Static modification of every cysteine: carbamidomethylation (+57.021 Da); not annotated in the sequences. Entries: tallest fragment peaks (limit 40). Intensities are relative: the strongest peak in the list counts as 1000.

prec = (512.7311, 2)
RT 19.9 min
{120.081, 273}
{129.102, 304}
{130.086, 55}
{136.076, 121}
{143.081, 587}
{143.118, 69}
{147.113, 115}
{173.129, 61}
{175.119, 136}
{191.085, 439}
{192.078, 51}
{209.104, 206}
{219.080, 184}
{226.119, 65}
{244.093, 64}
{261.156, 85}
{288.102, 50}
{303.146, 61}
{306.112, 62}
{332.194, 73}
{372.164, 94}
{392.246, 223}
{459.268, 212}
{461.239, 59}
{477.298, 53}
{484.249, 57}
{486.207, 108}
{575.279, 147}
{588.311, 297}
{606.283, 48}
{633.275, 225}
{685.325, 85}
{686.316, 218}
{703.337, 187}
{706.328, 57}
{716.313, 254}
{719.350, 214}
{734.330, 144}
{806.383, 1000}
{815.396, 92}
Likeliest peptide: SMSMEGNIR
Confidence: secure, 99%
Competing matches: none in contention
PTMs: none; Elemental formula: C39H69N13O15S2; Matched intensity: 38%; Backbone bonds with an ion: 5 of 8; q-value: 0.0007; Organism: Homo sapiens
Annotated peaks: 175.119 is y1 | 191.085 is a2 | 219.080 is b2 | 288.102 is b3-H2O | 306.112 is b3 | 459.268 is y4 | 588.311 is y5 | 719.350 is y6 | 806.383 is y7
Probable second peptide in the scan: AHYGGFTVQNEANK (3+, m/z 512.58): 147.113 is y1 | 209.104 is b2 | 261.156 is y2 | 332.194 is y3 | 372.164 is b3 | 461.239 is y4 | 486.207 is b5 | 575.279 is y5 | 633.275 is b6 | 703.337 is y6 | 734.330 is b7

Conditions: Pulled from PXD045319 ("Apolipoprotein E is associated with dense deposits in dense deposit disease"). This one is from Homo sapiens. Recorded for this sample: material: laser-microdissected glomeruli (FFPE kidney biopsy). Proteins were proteolysed with trypsin.